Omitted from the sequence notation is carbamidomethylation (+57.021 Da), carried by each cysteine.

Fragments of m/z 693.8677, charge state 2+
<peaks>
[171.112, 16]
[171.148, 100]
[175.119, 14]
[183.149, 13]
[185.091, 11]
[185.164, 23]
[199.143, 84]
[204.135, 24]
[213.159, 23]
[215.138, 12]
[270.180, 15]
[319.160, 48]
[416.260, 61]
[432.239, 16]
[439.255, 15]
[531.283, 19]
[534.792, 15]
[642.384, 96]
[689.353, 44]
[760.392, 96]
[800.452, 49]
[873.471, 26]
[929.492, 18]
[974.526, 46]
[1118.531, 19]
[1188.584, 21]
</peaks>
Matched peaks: 171.112 [int(VA)], 171.148 [a2], 199.143 [b2], 204.135 [y2], 270.180 [b3], 319.160 [y3], 432.239 [y4], 439.255 [int(PLID)], 642.384 [y6], 800.452 [y8], 929.492 [y9], 1188.584 [y12]
Shortlist:
1. VVAGMEGTPLIDGK | 99%
Molecular formula: C60H103N15O20S
Monoisotopic mass: 1385.7225 Da
Mass error: -1.2 ppm
Bonds covered: 8 of 13
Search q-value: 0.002

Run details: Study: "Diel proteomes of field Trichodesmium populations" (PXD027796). The sample: organism: Trichodesmium; material: colonies of mixed morphology; setting: open ocean surface, subtropical Atlantic; extract: SDS protein extract, tryptic digest. The protease here was trypsin. MS instrument: Q Exactive HF.